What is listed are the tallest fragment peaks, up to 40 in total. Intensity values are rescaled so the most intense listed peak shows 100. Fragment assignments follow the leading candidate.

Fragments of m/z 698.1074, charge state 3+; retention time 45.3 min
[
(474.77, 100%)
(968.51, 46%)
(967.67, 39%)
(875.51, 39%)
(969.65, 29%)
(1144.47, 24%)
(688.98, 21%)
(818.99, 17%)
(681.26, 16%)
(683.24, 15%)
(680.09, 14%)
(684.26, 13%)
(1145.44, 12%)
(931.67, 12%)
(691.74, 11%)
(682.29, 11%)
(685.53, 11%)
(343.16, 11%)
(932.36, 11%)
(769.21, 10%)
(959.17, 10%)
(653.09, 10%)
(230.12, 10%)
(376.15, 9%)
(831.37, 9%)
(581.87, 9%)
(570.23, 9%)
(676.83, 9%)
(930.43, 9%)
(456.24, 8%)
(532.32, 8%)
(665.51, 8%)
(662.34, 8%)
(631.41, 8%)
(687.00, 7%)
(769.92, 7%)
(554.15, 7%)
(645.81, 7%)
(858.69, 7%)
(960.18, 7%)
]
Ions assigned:
  376.15 y(1) +K(tmt)
  474.77 y(4) 2+ +SQK(tmt)
  532.32 y(5) 2+ +D
  581.87 y(6) 2+ +V
  631.41 y(7) 2+ +V
  769.21 y(9) 2+ +EF
  818.99 y(10) 2+ +V
  875.51 y(11) 2+ +L
  343.16 b(1) +(tmt)-I
  456.24 b(2) +L
  831.37 b(5) +VEF
  930.43 b(6) +V
  1144.47 b(8) +VD
  680.09 b(10) 2+ +SQ
  1145.44 b(8) isotope
Top candidate: (tmt)-ILVEFVVDSQK(tmt)K(tmt)
Conf.: 0.99
Modifications: a TMT 6/10/11-plex tag on the N-terminus, a TMT 6/10/11-plex tag on K11 and a TMT 6/10/11-plex tag on K12
Precursor mass error: +4.4 ppm
Explained intensity: 46%
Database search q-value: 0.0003
Protein match: Outer kinetochore KNL1 complex subunit ZWINT (ZWINT, O95229)
Location: 38-49

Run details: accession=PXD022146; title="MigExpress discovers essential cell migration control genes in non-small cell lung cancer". Source species: Homo sapiens. Conditions of this sample: material: cultured cells (cell lysate); medium: RPMI with 10% FBS. The sample was digested using trypsin. Acquired on Orbitrap Fusion Lumos with CID. The fragment scans are low resolution (about ±0.5 m/z).